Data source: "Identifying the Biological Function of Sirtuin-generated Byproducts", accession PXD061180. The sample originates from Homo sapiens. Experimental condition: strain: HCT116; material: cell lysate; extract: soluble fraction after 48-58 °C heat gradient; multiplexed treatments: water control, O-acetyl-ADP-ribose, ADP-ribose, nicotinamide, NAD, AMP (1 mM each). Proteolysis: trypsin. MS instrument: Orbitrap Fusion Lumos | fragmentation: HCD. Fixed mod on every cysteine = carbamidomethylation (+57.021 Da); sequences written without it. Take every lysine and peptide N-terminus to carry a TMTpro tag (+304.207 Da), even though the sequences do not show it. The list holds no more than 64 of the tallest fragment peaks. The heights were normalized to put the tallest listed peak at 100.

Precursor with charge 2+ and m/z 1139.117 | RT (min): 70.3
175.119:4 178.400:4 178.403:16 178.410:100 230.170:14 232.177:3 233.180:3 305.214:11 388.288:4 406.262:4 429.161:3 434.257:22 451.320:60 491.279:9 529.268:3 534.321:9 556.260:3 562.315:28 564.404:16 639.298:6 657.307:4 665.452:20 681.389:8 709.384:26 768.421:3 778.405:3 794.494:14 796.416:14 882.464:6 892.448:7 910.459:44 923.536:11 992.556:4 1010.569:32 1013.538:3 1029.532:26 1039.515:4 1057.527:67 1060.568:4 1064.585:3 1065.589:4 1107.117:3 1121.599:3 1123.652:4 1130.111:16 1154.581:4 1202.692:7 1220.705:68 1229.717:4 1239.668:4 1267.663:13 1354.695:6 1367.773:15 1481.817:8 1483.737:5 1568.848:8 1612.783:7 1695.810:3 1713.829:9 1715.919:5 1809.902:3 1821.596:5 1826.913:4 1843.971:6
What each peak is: 451.32 y1 | 564.40 y2 | 665.45 y3 | 794.49 y4 | 923.54 y5 | 1010.57 y6 | 1123.65 y7 | 1220.71 y8 | 1367.77 y9 | 1481.82 y10 | 1568.85 y11 | 1715.92 y12 | 1843.97 y14 | 434.26 b1 | 491.28 b2 | 562.32 b3 | 709.38 b4 | 796.42 b5 | 910.46 b6 | 1057.53 b7 | 1154.58 b8 | 1267.66 b9 | 1354.70 b10 | 1483.74 b11 | 1612.78 b12 | 1713.83 b13 | 1826.91 b14 | 992.56 y6-H2O | 1202.69 y8-H2O | 778.41 b5-H2O | 892.45 b6-H2O | 1039.52 b7-H2O | 1695.81 b13-H2O | 1809.90 b14-NH3 | 406.26 a1 | 534.32 a3 | 681.39 a4 | 768.42 a5 | 882.46 a6 | 1029.53 a7 | 1239.67 a9 | 1130.11 p-H2O^2 | 556.26 internal PISEE | 657.31 internal PISEET | 305.21 intact tag
Best candidate: EGAFSNFPISEETIK (99%)
PTMs: only the fixed ones
Elemental formula: C91[13C]14H163N19[15N]4O32
Theoretical neutral mass: 2276.2186 Da
Share of listed intensity explained: 78%
Cleavages seen: 14 of 14
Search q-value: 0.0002
Measured neutral mass: 2276.219 Da
Residues whose order the peaks leave open: none